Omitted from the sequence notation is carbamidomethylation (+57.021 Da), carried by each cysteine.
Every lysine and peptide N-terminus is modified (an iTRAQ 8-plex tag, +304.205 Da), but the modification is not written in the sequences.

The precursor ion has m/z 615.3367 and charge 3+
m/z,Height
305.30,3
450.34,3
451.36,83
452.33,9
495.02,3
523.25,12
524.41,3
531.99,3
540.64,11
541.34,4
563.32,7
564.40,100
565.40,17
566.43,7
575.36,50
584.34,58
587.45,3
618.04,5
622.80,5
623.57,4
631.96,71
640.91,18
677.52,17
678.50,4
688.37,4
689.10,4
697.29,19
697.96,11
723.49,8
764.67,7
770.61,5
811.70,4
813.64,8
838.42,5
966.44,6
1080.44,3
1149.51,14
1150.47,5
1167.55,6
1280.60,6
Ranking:
* W(+31.99)AEDQNSLLK | 90%
Elemental formula: C67[13C]14H130N20[15N]2O26 | Calculated monoisotopic mass: 1842.9937 Da | Error: -2.9 ppm | Cleavages seen: 8 of 9 | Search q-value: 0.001 | Observed mass: 1842.988 Da
Ions assigned:
y1 451.36
y1 isotope 452.33
y6-H2O++ 495.02
b1 523.25
b1 isotope 524.41
b6++ 540.64
y2 564.40
y2 isotope 565.40
b7-H2O++ 575.36
b7++ 584.34
b8-H2O++ 631.96
b8++ 640.91
y3 677.52
y3 isotope 678.50
b9-H2O++ 688.37
b9++ 697.29
b3 723.49
y4 764.67
b4 838.42
b5 966.44
b6 1080.44
b7-H2O 1149.51
b7-H2O isotope 1150.47
b7 1167.55
b8 1280.60

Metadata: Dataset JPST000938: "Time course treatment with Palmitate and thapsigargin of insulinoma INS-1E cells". The biological material was derived from Rattus rattus. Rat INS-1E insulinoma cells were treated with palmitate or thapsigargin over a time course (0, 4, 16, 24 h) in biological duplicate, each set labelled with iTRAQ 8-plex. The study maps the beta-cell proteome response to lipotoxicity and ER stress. Recorded for this sample: material: INS-1E insulinoma cells; strain: INS-1E. Enzyme: trypsin. Precursors were fragmented using CID; instrument: LTQ Orbitrap Velos. Fragments were measured at unit resolution, so match them within 0.5 m/z.